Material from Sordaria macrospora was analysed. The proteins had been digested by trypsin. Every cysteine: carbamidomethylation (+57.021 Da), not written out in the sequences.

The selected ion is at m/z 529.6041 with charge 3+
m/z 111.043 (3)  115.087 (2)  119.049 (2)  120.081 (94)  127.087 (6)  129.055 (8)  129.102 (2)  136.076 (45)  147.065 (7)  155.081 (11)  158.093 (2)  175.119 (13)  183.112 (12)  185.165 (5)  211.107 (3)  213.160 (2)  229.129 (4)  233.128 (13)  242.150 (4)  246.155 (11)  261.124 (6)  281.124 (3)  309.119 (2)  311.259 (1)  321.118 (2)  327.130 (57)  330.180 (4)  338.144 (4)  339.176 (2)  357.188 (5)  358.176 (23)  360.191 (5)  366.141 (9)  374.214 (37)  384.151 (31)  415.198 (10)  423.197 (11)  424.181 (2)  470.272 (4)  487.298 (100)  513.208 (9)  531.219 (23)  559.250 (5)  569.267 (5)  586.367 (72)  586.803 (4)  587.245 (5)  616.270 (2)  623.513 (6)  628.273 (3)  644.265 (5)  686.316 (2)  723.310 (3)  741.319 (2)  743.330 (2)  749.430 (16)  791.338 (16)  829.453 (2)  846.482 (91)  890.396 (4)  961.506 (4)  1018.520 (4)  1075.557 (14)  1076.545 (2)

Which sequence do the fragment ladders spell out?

A precursor at m/z 529.6041 with charge 3+ means a neutral mass of 1585.790 Da.

Reading from the C-terminal end, the y series starts at water plus a proton (19.018):
y1 175.119: +156.101 = R
y2 246.155: +71.036 = A
y3 374.214: +128.059 = Q
y4 487.298: +113.084 = L/I
y5 586.367: +99.069 = V
y6 749.430: +163.063 = Y
y7 846.482: +97.052 = P
y8 961.506: +115.024 = D
y9 1018.520: +57.014 = G
y10 1075.557: +57.037 = G
Whole peptide (MH+) minus the last y ion: 511.24 = residues not identified by this step

b ions: N-terminus first, starting mass one proton (1.007):
b ion 211.107: +210.100 = residues not identified by this step
b ion 358.176: +147.069 = F
b ion 415.198: +57.022 = G
b ion 569.267: +154.069 = a gap (could be G + P, in either order)
b ion 741.319: +172.052 = a gap (could be D + G, in either order)

b 415.198 plus y 1075.557 differs from the neutral mass plus two protons by 97.05 = P

Result: [210.100]FGPGGDPYVLQAR, incomplete where a mass is shown. L = Leu or Ile.

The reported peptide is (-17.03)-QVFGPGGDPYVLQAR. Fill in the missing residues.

(-17.03)-QV weighs 210.100, for the gap of 210.100.
Whole peptide: calculated 1585.789 Da, measured 1585.790.

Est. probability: 99%
What each peak is: imm F (120.081), int(GP-CO) (127.087), imm Y (136.076), int(GP) (155.081), y1-NH3 (158.093), y1 (175.119), a2 (183.112), int(VL-CO) (185.165), b2 (211.107), int(VL) (213.160), y2-NH3 (229.129), int(PY-CO) (233.128), int(LQ) (242.150), y2 (246.155), int(PY) (261.124), int(PGGD) (327.130), a3 (330.180), y3-NH3 (357.188), b3 (358.176), int(PYV) (360.191), y3 (374.214), b4 (415.198), int(PGGDP) (424.181), y4-NH3 (470.272), y4 (487.298), b6 (569.267), y5 (586.367), y11 2+ (586.803), int(PGGDPY) (587.245), b8-H2O (723.310), b8 (741.319), y6 (749.430), y7-NH3 (829.453), y7 (846.482), y8 (961.506), y9 (1018.520), y10 (1075.557)